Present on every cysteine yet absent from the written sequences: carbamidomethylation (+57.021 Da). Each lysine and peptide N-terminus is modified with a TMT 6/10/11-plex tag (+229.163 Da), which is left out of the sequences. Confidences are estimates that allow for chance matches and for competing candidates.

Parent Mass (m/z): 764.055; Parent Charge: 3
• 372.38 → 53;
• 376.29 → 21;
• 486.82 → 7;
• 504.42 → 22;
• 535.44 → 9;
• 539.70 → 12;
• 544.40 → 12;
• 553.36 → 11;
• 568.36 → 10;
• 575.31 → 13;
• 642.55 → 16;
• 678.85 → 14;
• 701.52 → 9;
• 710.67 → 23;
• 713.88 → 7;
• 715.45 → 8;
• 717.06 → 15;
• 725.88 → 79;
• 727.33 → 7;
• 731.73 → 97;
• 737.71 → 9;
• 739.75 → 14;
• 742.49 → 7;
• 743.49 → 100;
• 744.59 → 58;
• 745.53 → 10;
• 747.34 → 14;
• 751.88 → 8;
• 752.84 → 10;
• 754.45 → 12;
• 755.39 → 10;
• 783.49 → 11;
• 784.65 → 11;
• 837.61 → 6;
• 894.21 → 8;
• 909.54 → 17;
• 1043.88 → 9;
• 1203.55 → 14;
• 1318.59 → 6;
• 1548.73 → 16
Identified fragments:
mz,ion
372.38,y(5) 2+
376.29,y(1)
486.82,y(7) 2+
504.42,y(2)
568.36,b(4)
575.31,y(3)
642.55,y(10) 2+
701.52,b(12)-H2O 2+
710.67,b(12) 2+
717.06,y(11)-H2O 2+
725.88,y(11) 2+
731.73,p-H3PO4 3+
743.49,y(5)
744.59,y(5) iso1
754.45,y(12) 2+
783.49,b(6)
894.21,b(16) 2+
1203.55,b(10)
1318.59,b(11)
Ranking:
* GPPSSQGS[Phospho]PVDTQPAAQK: highly likely, 95%
Elemental formula: C89[13C]8H159N24[15N]2O35P; Calculated mass: 2289.1408 Da; Protein match: Synaptojanin-1 (Synj1, Q8CHC4); Position in protein: 1077-1094; Protein's organism: Mus musculus; Precursor neutral mass: 2289.143 Da; Peptide ends: one end was not made by the enzyme; Order taken from the database: G1-S4, S5-Q6, P9-V10, P14-A15

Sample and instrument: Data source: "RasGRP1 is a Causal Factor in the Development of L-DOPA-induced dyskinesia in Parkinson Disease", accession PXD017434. The sample originates from Mus musculus. The sample: material: striatum; treatment: L-DOPA; extract: phosphopeptide enrichment (Fe-NTA). Protease: trypsin. The instrument in this experiment was Orbitrap Fusion; ions were fragmented by CID. Fragment masses are of low resolution, good to about 0.5 m/z.